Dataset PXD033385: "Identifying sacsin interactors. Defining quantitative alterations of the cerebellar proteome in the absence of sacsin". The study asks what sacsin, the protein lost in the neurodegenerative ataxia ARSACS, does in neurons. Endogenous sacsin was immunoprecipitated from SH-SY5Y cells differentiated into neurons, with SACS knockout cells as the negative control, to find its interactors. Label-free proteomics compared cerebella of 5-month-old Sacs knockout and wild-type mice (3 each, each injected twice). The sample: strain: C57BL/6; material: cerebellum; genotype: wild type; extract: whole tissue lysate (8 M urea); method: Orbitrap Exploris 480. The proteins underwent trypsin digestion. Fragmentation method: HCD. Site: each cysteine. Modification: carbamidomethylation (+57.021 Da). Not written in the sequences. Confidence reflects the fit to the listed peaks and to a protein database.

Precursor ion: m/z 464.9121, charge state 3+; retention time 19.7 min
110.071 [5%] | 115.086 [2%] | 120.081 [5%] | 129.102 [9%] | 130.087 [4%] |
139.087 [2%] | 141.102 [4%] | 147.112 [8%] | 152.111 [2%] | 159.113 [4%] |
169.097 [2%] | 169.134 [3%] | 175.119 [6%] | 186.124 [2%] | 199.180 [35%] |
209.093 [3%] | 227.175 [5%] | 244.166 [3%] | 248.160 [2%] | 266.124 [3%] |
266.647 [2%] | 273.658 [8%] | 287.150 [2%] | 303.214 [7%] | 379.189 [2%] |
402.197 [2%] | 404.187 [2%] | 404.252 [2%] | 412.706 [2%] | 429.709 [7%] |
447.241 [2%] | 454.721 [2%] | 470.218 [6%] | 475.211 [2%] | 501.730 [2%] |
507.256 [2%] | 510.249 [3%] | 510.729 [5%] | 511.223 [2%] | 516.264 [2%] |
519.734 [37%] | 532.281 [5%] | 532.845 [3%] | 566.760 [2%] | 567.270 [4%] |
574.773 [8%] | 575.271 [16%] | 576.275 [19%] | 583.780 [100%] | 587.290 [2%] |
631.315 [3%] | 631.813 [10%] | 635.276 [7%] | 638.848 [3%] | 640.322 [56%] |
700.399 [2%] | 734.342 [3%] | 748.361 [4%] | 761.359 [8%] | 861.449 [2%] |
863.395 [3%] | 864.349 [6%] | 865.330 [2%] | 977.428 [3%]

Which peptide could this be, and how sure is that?
- LIFRESDNDRK (very high, 99%)

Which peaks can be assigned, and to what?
[(147.112, "y1"), (303.214, "y2"), (152.111, "y2++"), (532.281, "y4"), (266.647, "y4++"), (734.342, "y6"), (863.395, "y7"), (510.249, "y8++"), (583.780, "y9++"), (640.322, "y10++"), (227.175, "b2"), (861.449, "b7"), (129.102, "y1-H2O"), (130.087, "y1-NH3"), (501.730, "y8-NH3++"), (574.773, "y9-H2O++"), (575.271, "y9-NH3++"), (631.315, "y10-H2O++"), (631.813, "y10-NH3++"), (199.180, "a2"), (120.081, "imm(F)")]

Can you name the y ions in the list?
y1, y2, y4, y6, y7, y8, y9 and y10.

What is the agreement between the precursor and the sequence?
Computed m/z 464.9125, giving -0.9 ppm error.

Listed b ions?
b2 and b7.

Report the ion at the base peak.
The ion at m/z 583.780 is y9++, corresponding to the last 9 residues (FRESDNDRK), charge 2+.